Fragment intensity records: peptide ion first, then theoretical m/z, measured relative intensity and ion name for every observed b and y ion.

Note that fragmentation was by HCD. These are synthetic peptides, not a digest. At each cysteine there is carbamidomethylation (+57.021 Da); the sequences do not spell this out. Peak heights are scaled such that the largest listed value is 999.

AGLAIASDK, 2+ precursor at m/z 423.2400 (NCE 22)
129.066; 94 = b2
147.113; 60 = y1
242.150; 441 = b3
262.140; 16 = y2
313.187; 344 = b4
349.172; 106 = y3
359.211; 379 = y7(2+)
387.721; 47 = y8(2+)
420.209; 451 = y4
426.271; 111 = b5
533.293; 658 = y5
604.330; 999 = y6
717.414; 172 = y7
774.436; 189 = y8

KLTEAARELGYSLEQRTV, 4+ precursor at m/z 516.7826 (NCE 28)
118.086; 85 = y1
219.134; 20 = y2
242.186; 24 = b2
252.150; 25 = y4(2+)
316.672; 47 = y5(2+)
343.234; 4 = b3
373.214; 101 = y6(2+)
375.235; 112 = y3
385.730; 4 = b7(2+)
416.730; 23 = y7(2+)
440.570; 55 = b12(3+)
450.251; 13 = b8(2+)
478.265; 6 = b13(3+)
498.261; 15 = y8(2+)
503.294; 656 = y4
506.793; 57 = b9(2+)
535.304; 327 = b10(2+)
543.314; 6 = b5
615.999; 57 = b16(3+)
616.835; 502 = b11(2+)
632.336; 850 = y5
649.681; 65 = b17(3+)
660.351; 999 = b12(2+)
716.893; 186 = b13(2+)
745.420; 117 = y6
781.415; 31 = b14(2+)
832.452; 38 = y7
845.444; 5 = b15(2+)
1069.600; 8 = b10

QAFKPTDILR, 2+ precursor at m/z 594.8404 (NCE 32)
175.119; 93 = y1
200.103; 114 = b2
288.203; 18 = y2
347.171; 102 = b3
357.711; 19 = y6(2+)
401.287; 142 = y3
421.758; 57 = y7(2+)
475.266; 4 = b4
495.293; 22 = y8(2+)
516.314; 17 = y4
530.811; 35 = y9(2+)
572.319; 23 = b5
617.362; 40 = y5
714.414; 999 = y6
788.394; 9 = b7
842.509; 136 = y7
901.478; 4 = b8
989.578; 165 = y8
1060.615; 14 = y9

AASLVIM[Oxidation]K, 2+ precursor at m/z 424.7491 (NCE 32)
143.081; 671 = b2
147.113; 814 = y1
230.114; 403 = b3
294.148; 843 = y2
407.232; 999 = y3
506.301; 871 = y4
619.385; 532 = y5
706.417; 504 = y6
777.454; 114 = y7

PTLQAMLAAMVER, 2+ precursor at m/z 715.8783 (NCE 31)
175.119; 229 = y1
199.108; 892 = b2
304.162; 106 = y2
312.192; 342 = b3
403.230; 126 = y3
440.250; 578 = b4
460.738; 4 = y8(2+)
496.257; 16 = y9(2+)
511.287; 401 = b5
534.270; 185 = y4
560.286; 37 = y10(2+)
605.308; 420 = y5
616.828; 35 = y11(2+)
642.328; 154 = b6
676.345; 772 = y6
755.412; 67 = b7
789.429; 648 = y7
826.449; 38 = b8
897.486; 26 = b9
920.469; 742 = y8
991.506; 999 = y9
1028.527; 11 = b10
1119.565; 624 = y10
1127.595; 6 = b11
1232.649; 361 = y11
1333.697; 148 = y12

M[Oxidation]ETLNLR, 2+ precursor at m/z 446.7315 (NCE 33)
175.119; 218 = y1
258.169; 8 = y4(2+)
277.085; 209 = b2
288.203; 159 = y2
378.133; 41 = b3
402.246; 487 = y3
515.330; 510 = y4
616.378; 999 = y5
745.420; 300 = y6

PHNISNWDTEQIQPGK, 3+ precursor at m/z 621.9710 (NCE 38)
147.113; 306 = y1
204.134; 255 = y2
235.119; 385 = b2
301.187; 999 = y3
349.162; 228 = b3
429.246; 82 = y4
462.246; 118 = b4
549.278; 52 = b5
663.321; 195 = b6
670.388; 97 = y6
799.431; 83 = y7
900.479; 54 = y8
964.427; 63 = b8
1015.505; 75 = y9

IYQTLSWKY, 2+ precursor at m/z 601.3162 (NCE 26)
182.081; 905 = y1
277.155; 495 = b2
310.176; 229 = y2
405.213; 166 = b3
463.243; 94 = y7(2+)
496.255; 77 = y3
506.261; 90 = b4
510.779; 34 = b8(2+)
544.774; 108 = y8(2+)
583.287; 443 = y4
619.345; 58 = b5
696.372; 150 = y5
706.377; 81 = b6
797.419; 518 = y6
925.478; 999 = y7
1020.551; 55 = b8
1088.541; 485 = y8

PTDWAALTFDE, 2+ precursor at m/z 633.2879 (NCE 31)
148.060; 999 = y1
263.087; 964 = y2
314.135; 400 = b3
410.156; 288 = y3
500.214; 175 = b4
511.203; 261 = y4
571.251; 267 = b5
624.288; 169 = y5
642.288; 659 = b6
755.372; 321 = b7
856.420; 156 = b8

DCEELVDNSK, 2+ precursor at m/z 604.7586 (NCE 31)
147.113; 190 = y1
234.145; 190 = y2
276.065; 807 = b2
348.188; 323 = y3
405.107; 290 = b3
463.215; 883 = y4
534.150; 355 = b4
547.245; 108 = y9(2+)
562.283; 826 = y5
647.234; 88 = b5
675.367; 741 = y6
804.410; 762 = y7
933.452; 999 = y8

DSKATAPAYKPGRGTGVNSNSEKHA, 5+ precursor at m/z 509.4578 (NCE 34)
178.108; 30 = y3(2+)
203.066; 93 = b2
227.114; 999 = y2
242.629; 17 = y4(2+)
286.145; 268 = y5(2+)
287.645; 25 = b6(2+)
331.161; 71 = b3
336.172; 144 = b7(2+)
343.167; 103 = y6(2+)
345.182; 16 = b10(3+)
355.209; 211 = y3
371.690; 21 = b8(2+)
386.683; 159 = y7(2+)
402.198; 183 = b4
443.704; 94 = y8(2+)
448.574; 21 = b13(3+)
453.222; 23 = b9(2+)
471.899; 16 = y14(3+)
484.251; 190 = y4
501.263; 20 = b15(3+)
503.246; 222 = b5
504.250; 872 = y15(3+)
517.269; 32 = b10(2+)
520.271; 145 = b16(3+)
521.749; 14 = y10(2+)
546.948; 253 = y16(3+)
553.293; 362 = b17(3+)
574.283; 511 = b6
591.308; 322 = b18(3+)
601.303; 169 = y17(3+)
620.318; 150 = b19(3+)
624.982; 164 = y18(3+)
657.333; 429 = y19(3+)
658.333; 151 = b20(3+)
681.012; 69 = y20(3+)
685.326; 96 = y6
687.343; 17 = b21(3+)
707.345; 38 = y14(2+)
714.694; 22 = y21(3+)
730.358; 15 = b22(3+)
738.373; 51 = y22(3+)
742.373; 122 = b8
755.871; 509 = y15(2+)
772.358; 62 = y7
779.902; 19 = b16(2+)
819.919; 51 = y16(2+)
829.436; 26 = b17(2+)
901.451; 46 = y17(2+)
905.436; 62 = b9
936.969; 15 = y18(2+)

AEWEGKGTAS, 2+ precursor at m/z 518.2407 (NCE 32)
106.050; 248 = y1
177.087; 157 = y2
201.087; 667 = b2
335.156; 35 = y4
418.201; 247 = y8(2+)
463.251; 120 = y5
516.209; 57 = b4
520.273; 999 = y6
649.315; 707 = y7
758.347; 23 = b7
835.394; 860 = y8
859.394; 90 = b8
930.432; 36 = b9
964.437; 15 = y9

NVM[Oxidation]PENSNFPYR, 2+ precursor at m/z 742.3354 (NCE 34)
175.119; 92 = y1
214.119; 225 = b2
338.182; 19 = y2
361.154; 165 = b3
435.235; 160 = y3
562.262; 83 = y9(2+)
582.303; 71 = y4
635.780; 22 = y10(2+)
696.346; 46 = y5
783.378; 85 = y6
897.421; 186 = y7
1026.464; 75 = y8
1049.436; 13 = b9
1123.517; 999 = y9
1270.552; 56 = y10